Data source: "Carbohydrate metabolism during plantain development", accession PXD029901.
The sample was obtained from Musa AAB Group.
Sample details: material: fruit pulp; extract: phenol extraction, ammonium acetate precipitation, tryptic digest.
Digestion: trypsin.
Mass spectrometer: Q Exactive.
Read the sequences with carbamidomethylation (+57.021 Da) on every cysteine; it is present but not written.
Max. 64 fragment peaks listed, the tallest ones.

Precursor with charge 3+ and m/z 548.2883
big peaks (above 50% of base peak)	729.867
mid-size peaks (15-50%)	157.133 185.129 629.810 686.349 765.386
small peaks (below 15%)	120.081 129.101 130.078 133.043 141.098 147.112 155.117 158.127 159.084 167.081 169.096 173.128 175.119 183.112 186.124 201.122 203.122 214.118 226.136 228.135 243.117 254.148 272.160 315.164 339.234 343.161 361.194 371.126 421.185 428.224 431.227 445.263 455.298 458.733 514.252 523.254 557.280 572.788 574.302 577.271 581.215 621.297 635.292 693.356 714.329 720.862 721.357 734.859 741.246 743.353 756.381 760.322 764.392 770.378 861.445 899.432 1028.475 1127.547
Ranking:
- LASINVENVEENRR (0.99)
Modified residues: none
Precursor error: -0.2 ppm
Share of listed intensity explained: 83%
Cleavages seen: 10 of 13
Stretches of unproven order: N8-E10, N12-R13
Peak identities:
- y(12)++, 729.867
- y(10)++, 629.810
- y(13)++, 765.386
- a(2), 157.133
- b(2), 185.129
- y(11)++, 686.349
- internal SI-CO, 173.128
- y(9)++, 572.788
- y(8)++, 523.254
- b(3)-H2O, 254.148
- b(3), 272.160
- y(13)-H2O++, 756.381
- y(7)++, 458.733
- y(10)-NH3++, 621.297
- y(1), 175.119
- y(12)-NH3++, 721.357
- internal SI, 201.122
- y(8)-NH3, 1028.475
- internal SIN, 315.164
- internal NV-CO, 186.124
- y(4), 574.302
- y(7)-NH3, 899.432
- y(12)-H2O++, 720.862
- internal NV, 214.118
- y(3), 445.263
- internal IN, 228.135
- y(4)-NH3, 557.280
- internal SI-H2O, 183.112
- y(8)-H2O++, 514.252
- internal NVE, 343.161
- y(9)-NH3, 1127.547